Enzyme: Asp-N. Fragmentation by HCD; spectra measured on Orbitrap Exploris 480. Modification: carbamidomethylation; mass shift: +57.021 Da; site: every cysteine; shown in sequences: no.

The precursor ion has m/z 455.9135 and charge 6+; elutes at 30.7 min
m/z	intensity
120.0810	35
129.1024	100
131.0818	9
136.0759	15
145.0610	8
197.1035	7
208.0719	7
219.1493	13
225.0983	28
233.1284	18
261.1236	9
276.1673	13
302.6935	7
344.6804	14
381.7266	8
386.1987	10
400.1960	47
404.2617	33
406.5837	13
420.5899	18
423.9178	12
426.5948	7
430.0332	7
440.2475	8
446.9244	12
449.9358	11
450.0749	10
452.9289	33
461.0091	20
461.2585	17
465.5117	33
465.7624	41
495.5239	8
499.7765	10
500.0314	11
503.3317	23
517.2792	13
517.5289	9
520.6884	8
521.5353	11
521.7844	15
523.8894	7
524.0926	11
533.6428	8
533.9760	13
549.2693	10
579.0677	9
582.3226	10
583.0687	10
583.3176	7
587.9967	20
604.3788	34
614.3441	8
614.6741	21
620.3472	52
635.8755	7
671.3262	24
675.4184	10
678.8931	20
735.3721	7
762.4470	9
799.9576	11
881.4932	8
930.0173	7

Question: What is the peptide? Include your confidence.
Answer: DGTKFVSHPYNKSIRTHSATVKRT
P(correct): 99%

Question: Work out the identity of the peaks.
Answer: imm. F = 120.0810, imm. Y = 136.0759, a2 = 145.0610, y2 = 276.1673, y5++ = 302.6935, y7++ = 381.7266, y3 = 404.2617, y11+++ = 423.9178, y12+++ = 452.9289, y4 = 503.3317, y14+++ = 533.6428, y14+++ M+1 = 533.9760, b5 = 549.2693, y15+++ = 587.9967, y5 = 604.3788, y16+++ = 620.3472, y6 = 675.4184, y12++ = 678.8931, b7 = 735.3721, y7 = 762.4470, y14++ = 799.9576, y15++ = 881.4932, y16++ = 930.0173